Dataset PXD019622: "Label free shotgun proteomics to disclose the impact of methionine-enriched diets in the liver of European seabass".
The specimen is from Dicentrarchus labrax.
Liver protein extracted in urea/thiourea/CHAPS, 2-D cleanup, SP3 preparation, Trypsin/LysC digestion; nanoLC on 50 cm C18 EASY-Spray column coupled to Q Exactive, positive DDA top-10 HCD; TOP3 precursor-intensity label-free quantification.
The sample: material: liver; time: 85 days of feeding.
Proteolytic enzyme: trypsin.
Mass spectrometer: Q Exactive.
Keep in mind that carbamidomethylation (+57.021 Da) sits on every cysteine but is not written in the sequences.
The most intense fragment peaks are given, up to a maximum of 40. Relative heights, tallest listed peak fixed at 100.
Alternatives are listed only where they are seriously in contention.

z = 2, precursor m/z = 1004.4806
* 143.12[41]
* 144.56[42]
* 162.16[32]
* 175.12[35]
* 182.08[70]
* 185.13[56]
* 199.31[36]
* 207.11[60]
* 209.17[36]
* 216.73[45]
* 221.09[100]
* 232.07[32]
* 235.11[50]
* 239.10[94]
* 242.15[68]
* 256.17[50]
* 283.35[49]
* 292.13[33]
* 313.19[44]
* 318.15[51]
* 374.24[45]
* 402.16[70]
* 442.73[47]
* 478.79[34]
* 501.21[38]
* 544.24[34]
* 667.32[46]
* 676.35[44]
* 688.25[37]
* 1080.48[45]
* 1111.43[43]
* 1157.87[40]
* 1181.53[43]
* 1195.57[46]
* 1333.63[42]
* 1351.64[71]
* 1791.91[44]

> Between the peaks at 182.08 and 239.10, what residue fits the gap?
The gap comes to 57.02. The residue that fits is glycine (G), residue mass 57.02.

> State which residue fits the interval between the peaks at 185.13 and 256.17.
Gap of 71.04 observed, consistent with residue mass 71.04 for alanine (A).

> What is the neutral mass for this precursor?
Applying (m/z − 1.00728) × 2 yields 2006.947 Da.

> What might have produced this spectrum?
LAACFLDSMATLGLAAYGY (0.99)

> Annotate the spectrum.
y1 = 182.08 | y2 = 239.10 | y3 = 402.16 | y5 = 544.24 | b2 = 185.13 | b3 = 256.17 | b6 = 676.35 | b10 = 1080.48 | b11 = 1181.53 | b13 = 1351.64 | y2-H2O = 221.09 | b13-H2O = 1333.63 | internal GLA = 242.15 | internal AYG = 292.13 | internal GLAA = 313.19

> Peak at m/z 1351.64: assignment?
For m/z 1351.64, the assignment is b13: the first 13 residues (LAACFLDSMATLG), charge 1+.

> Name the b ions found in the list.
b2, b3, b6, b10, b11 and b13.